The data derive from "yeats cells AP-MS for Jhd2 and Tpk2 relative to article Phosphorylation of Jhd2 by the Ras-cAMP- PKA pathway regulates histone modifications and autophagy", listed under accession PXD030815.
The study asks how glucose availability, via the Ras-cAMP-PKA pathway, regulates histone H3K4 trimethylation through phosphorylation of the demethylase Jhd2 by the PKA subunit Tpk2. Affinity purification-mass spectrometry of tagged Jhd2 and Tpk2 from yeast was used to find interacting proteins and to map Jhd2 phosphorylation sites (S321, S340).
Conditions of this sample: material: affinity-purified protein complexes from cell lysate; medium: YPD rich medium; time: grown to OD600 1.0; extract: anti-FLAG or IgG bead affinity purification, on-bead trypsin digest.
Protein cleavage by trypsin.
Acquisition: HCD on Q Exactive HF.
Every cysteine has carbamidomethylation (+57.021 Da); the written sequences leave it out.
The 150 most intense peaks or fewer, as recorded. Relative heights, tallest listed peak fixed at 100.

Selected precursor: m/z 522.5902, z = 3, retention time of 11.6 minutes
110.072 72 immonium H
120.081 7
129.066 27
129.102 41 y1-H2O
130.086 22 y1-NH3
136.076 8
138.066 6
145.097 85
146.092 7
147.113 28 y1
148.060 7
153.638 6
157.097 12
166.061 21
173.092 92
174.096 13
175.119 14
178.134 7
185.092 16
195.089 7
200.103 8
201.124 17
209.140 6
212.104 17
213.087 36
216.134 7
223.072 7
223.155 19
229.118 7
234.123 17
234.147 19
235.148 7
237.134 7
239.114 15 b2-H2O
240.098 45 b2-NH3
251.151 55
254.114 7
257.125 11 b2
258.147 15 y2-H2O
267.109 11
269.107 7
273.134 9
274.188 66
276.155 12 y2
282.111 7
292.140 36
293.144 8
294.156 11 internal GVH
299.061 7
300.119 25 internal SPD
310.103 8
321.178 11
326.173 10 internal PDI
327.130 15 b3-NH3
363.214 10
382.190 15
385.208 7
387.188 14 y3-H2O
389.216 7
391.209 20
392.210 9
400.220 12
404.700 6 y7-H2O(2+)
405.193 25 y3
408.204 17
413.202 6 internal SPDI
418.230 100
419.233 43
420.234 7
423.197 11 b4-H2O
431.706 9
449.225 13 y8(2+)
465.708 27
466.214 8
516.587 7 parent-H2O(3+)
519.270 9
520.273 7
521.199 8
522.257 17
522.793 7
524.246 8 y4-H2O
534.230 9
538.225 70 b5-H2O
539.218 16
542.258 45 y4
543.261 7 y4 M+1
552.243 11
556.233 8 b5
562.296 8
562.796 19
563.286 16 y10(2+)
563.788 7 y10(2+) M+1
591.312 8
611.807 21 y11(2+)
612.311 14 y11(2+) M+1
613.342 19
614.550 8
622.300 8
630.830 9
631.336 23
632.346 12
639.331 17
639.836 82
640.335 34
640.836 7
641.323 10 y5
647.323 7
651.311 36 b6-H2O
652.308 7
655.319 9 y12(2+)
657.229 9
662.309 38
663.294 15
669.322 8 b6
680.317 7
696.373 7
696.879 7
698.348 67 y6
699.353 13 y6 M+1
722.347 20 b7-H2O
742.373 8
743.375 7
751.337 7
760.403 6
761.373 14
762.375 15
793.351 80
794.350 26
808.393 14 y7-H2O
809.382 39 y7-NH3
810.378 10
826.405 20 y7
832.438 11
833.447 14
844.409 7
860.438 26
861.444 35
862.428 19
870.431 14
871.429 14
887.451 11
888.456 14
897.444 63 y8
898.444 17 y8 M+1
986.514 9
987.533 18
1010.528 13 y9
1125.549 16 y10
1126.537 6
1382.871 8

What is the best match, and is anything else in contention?
QQSPDIAQGVHEEK
Conf.: 99%